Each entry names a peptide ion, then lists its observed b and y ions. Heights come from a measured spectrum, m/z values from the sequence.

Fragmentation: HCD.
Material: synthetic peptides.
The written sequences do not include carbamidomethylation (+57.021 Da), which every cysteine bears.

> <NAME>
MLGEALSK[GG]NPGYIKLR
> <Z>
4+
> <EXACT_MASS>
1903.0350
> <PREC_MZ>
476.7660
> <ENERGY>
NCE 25
# m/z	intensidade	atribuição
175.119	20	y1
245.132	200	b2
265.195	10	y4(2+)
288.203	30	y2
302.153	20	b3
346.726	10	y5(2+)
401.572	30	y9(3+)
416.298	60	y3
423.763	230	y7(2+)
430.582	140	y10(3+)
431.196	10	b4
468.277	90	y11(3+)
480.785	160	y8(2+)
491.956	190	y12(3+)
502.233	70	b5
529.382	70	y4
534.970	110	y13(3+)
553.977	999	y14(3+)
591.672	729	y15(3+)
601.854	170	y9(2+)
615.317	30	b6
645.370	659	y10(2+)
692.445	40	y5
701.912	310	y11(2+)
737.430	330	y12(2+)
749.467	20	y6
801.952	50	y13(2+)
830.462	130	y14(2+)
846.520	70	y7
960.562	20	y8

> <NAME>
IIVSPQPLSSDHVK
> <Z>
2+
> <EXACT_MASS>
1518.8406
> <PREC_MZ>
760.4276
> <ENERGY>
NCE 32
# m/z	intensidade	atribuição
147.113	40	y1
227.175	969	b2
246.181	30	y2
326.244	210	b3
383.240	140	y3
413.276	120	b4
441.738	50	y8(2+)
498.267	40	y4
505.767	10	y9(2+)
554.293	300	y10(2+)
585.299	60	y5
597.809	160	y11(2+)
647.344	20	y12(2+)
672.331	140	y6
785.415	30	y7
882.468	999	y8
1010.527	40	y9
1107.579	589	y10
1194.611	330	y11
1293.680	250	y12

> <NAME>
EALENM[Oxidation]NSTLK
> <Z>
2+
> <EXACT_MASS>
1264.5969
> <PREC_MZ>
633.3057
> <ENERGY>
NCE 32
# m/z	intensidade	atribuição
147.113	320	y1
201.087	769	b2
260.197	190	y2
314.171	130	b3
355.181	30	y6(2+)
361.245	200	y3
412.203	60	y7(2+)
448.277	200	y4
476.724	60	y8(2+)
533.266	130	y9(2+)
562.320	370	y5
709.355	270	y6
823.398	999	y7
952.440	879	y8
1065.525	370	y9
1136.562	40	y10

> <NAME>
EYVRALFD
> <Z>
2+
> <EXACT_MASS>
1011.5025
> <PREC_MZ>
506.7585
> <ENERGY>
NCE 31
# m/z	intensidade	atribuição
134.045	705	y1
281.113	940	y2
293.113	118	b2
394.197	39	y3
548.283	118	b4
619.320	294	b5
621.336	470	y5
720.404	901	y6
732.404	999	b6
879.472	137	b7
883.467	137	y7

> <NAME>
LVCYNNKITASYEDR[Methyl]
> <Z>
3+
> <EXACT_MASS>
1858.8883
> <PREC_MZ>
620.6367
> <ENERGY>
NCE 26
# m/z	intensidade	atribuição
189.135	40	y1
213.160	190	b2
298.637	10	y4(2+)
304.162	30	y2
342.153	20	y5(2+)
373.190	70	b3
377.672	10	y6(2+)
428.196	20	y7(2+)
433.204	50	y3
446.721	20	b7(2+)
548.785	10	y9(2+)
553.787	30	b9(2+)
589.305	10	b10(2+)
596.267	80	y4
605.807	20	y10(2+)
662.828	80	y11(2+)
683.299	180	y5
744.360	200	y12(2+)
754.337	150	y6
764.340	10	b6
824.375	999	y13(2+)
855.384	230	y7
873.909	110	y14(2+)
892.435	50	b7
968.468	60	y8
1005.519	20	b8

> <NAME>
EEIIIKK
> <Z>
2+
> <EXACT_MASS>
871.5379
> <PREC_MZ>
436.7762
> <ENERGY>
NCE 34
# m/z	intensidade	atribuição
147.113	460	y1
251.192	20	y4(2+)
259.092	410	b2
275.208	999	y2
307.734	100	y5(2+)
372.177	110	b3
388.292	719	y3
485.261	30	b4
501.376	819	y4
614.460	400	y5
726.440	30	b6
743.503	90	y6

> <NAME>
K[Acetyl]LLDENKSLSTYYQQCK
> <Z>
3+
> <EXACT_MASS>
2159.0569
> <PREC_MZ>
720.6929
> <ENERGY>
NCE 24
# m/z	intensidade	atribuição
284.197	250	b2
307.143	40	y2
397.281	100	b3
435.202	30	y3
442.248	10	b7(2+)
445.197	50	y6(2+)
485.764	60	b8(2+)
495.721	20	y7(2+)
512.308	30	b4
539.237	50	y8(2+)
542.306	50	b9(2+)
563.261	70	y4
585.822	40	b10(2+)
636.346	40	b11(2+)
641.350	30	b5
703.343	20	y11(2+)
717.877	40	b12(2+)
726.324	220	y5
755.393	30	b6
760.364	40	y12(2+)
799.409	10	b13(2+)
824.885	100	y13(2+)
863.438	30	b14(2+)
882.399	320	y14(2+)
883.488	10	b7
889.387	140	y6
927.468	10	b15(2+)
938.941	999	y15(2+)
970.520	50	b8
990.435	140	y7
995.483	150	y16(2+)
1077.467	220	y8
1083.604	40	b9
1170.636	20	b10
1190.551	40	y9
1271.684	30	b11
1277.583	40	y10

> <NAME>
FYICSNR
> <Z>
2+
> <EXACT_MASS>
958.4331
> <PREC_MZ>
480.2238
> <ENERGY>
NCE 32
# m/z	intensidade	atribuição
175.119	120	y1
289.162	30	y2
311.139	350	b2
325.158	40	y5(2+)
376.194	220	y3
424.223	20	b3
536.225	829	y4
649.309	999	y5
812.372	240	y6